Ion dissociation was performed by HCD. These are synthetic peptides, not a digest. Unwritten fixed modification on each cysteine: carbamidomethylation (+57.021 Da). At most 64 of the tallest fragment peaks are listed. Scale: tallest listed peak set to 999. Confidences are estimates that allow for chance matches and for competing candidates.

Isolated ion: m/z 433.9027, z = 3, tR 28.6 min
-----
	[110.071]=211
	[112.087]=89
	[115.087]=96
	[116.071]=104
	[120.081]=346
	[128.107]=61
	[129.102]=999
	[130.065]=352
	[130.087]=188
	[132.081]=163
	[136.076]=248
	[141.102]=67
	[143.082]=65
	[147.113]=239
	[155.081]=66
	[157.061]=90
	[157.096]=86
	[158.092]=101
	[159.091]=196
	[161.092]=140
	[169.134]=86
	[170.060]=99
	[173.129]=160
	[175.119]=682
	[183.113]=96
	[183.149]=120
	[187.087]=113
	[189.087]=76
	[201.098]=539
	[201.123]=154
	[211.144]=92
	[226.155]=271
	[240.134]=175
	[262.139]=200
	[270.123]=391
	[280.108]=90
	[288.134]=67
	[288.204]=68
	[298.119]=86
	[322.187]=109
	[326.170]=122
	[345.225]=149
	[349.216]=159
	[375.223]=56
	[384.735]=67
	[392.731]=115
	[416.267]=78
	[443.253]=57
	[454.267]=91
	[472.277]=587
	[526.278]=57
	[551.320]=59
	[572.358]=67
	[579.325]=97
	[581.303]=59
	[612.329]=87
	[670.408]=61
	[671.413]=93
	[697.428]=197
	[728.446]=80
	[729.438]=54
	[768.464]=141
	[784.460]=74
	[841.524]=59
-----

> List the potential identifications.
1. EWVTSPKPLDK [0.99]

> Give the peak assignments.
y1 = 147.113, y2 = 262.139, y3 = 375.223, y4 = 472.277, y6 = 697.428, y6 2+ = 349.216, y7 = 784.460, y7 2+ = 392.731, y8 2+ = 443.253, y1-H2O = 129.102, y1-NH3 = 130.087, y4-H2O = 454.267, b2-H2O = 298.119, a2 = 288.134, int. PLD = 326.170, int. PKPLD = 551.320, immonium W = 159.091

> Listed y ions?
y1, y2, y3, y4, y6, y7 and y8.

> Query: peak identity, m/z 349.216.
The signal at m/z 349.216 is annotated y6 2+: the last 6 residues (PKPLDK), charge 2+.

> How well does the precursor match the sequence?
Theoretical m/z = 433.9030, thus error = -0.6 ppm.